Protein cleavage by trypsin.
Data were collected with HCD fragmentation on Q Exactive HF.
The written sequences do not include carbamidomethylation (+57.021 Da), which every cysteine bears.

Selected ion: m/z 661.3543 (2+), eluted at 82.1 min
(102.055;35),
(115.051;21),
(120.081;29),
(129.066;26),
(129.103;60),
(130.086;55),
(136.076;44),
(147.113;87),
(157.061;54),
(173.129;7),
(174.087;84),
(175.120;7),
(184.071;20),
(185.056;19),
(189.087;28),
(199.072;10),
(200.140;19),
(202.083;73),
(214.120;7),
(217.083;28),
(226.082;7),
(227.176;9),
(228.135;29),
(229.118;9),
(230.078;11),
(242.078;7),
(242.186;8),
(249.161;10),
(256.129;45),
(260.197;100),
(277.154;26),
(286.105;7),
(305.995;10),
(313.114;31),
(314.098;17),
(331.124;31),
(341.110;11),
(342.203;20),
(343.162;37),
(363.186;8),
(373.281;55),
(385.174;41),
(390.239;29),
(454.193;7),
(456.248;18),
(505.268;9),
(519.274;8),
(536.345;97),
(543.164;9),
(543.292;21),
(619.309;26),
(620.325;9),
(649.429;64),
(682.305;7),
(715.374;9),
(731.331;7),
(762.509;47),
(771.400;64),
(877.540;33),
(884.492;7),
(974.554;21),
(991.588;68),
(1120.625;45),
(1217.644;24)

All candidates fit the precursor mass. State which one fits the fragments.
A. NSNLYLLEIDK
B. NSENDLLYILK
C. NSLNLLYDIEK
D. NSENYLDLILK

Answer: B, NSENDLLYILK. The b and y ions that match come to 3 for A, 11 for B, 3 for C and 8 for D.

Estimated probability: 0.99
Ions assigned:
  260.197 y2
  536.345 y4
  147.113 y1
  174.087 a2
  202.083 b2
  991.588 y8
  649.429 y5
  129.103 y1-H2O
  373.281 y3
  130.086 y1-NH3
  762.509 y6
  1120.625 y9
  136.076 imm(Y)
  343.162 int(NDL)
  102.055 imm(E)
  877.540 y7
  313.114 b3-H2O
  331.124 b3
  390.239 int(LLY)
  189.087 int(SE-CO)
  217.083 int(SE)
  277.154 int(LY)
  974.554 y8-NH3
  184.071 b2-H2O
  342.203 int(DLL)
  185.056 b2-NH3
  456.248 int(NDLL)
  314.098 b3-NH3
  230.078 int(ND)
  249.161 int(LY-CO)
  199.072 int(SE-H2O)
  227.176 int(LL)
  505.268 int(DLLY)
  229.118 int(DL)
  543.164 b5-NH3
  242.186 y2-H2O